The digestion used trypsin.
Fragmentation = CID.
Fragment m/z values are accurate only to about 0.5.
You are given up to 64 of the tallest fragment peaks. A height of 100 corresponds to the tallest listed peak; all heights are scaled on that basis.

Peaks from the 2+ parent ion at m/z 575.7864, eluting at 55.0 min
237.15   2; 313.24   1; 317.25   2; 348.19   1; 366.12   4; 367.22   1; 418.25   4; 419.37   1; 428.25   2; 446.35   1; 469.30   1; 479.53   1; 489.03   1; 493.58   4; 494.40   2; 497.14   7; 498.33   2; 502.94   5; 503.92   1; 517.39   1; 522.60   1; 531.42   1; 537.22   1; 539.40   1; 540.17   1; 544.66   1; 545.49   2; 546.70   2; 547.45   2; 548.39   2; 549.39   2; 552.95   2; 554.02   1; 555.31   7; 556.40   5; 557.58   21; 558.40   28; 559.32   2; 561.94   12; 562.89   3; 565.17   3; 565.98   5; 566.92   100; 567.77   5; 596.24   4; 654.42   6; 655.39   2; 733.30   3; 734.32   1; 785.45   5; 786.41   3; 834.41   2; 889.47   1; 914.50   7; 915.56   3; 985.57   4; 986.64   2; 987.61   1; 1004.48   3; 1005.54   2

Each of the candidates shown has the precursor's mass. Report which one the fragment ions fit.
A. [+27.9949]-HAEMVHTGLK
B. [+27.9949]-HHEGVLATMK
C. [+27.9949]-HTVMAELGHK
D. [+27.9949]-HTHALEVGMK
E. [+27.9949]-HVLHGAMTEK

A, which is [+27.9949]-HAEMVHTGLK.

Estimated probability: 0.90
Identified fragments: {"237.15": "b2+", "366.12": "b3+", "367.22": "b3+ 13C", "418.25": "y4+", "419.37": "y4+ 13C", "497.14": "b4+", "498.33": "b4+ 13C", "555.31": "y5+", "566.92": "precursor-H2O++", "596.24": "b5+", "654.42": "y6+", "655.39": "y6+ 13C", "733.30": "b6+", "734.32": "b6+ 13C", "785.45": "y7+", "914.50": "y8+", "915.56": "y8+ 13C", "985.57": "y9+", "986.64": "y9+ 13C", "1004.48": "b9+", "1005.54": "b9+ 13C"}